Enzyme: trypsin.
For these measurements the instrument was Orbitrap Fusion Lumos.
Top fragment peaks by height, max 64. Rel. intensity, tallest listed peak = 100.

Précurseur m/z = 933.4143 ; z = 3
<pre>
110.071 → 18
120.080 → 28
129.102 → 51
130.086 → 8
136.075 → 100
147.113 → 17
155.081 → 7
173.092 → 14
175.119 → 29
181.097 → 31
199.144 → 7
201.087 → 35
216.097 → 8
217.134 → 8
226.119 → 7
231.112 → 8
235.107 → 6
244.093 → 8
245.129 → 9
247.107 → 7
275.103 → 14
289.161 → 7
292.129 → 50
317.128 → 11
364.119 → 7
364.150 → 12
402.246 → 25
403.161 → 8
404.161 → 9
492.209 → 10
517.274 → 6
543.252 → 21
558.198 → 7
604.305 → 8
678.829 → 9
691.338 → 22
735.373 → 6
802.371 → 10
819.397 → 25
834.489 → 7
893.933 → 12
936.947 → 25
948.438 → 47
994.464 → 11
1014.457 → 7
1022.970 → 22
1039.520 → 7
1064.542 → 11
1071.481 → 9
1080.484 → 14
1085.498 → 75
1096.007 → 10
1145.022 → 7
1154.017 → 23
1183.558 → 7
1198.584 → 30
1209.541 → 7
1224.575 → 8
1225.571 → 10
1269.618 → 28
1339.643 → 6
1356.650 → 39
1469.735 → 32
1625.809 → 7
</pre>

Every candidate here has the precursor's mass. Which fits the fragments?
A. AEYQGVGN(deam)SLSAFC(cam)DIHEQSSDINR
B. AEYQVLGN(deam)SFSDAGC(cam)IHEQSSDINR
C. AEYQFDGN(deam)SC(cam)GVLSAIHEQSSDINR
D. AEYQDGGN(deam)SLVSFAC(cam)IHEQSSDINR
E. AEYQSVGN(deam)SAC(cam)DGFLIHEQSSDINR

Option C, AEYQFDGN(deam)SC(cam)GVLSAIHEQSSDINR.

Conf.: 0.98
Ion assignments:
imm(H) 110.071
imm(F) 120.080
imm(Y) 136.075
a_2 173.092
y_1 175.119
b_2 201.087
internal QS 216.097
y_2 289.161
internal YQ 292.129
internal C(cam)GV 317.128
b_3 364.150
y_3 402.246
internal SC(cam)GV 404.161
b_4 492.209
y_4 517.274
y_9^2 543.252
y_5 604.305
y_12^2 678.829
y_6 691.338
y_13^2 735.373
y_7-NH3 802.371
y_7 819.397
y_17^2 936.947
y_8 948.438
y_18^2 994.464
y_19-NH3^2 1014.457
y_19^2 1022.970
y_20-H2O^2 1071.481
y_20^2 1080.484
y_9 1085.498
y_21-H2O^2 1145.022
y_21^2 1154.017
y_10 1198.584
y_22-NH3^2 1209.541
y_11 1269.618
y_12 1356.650
y_13 1469.735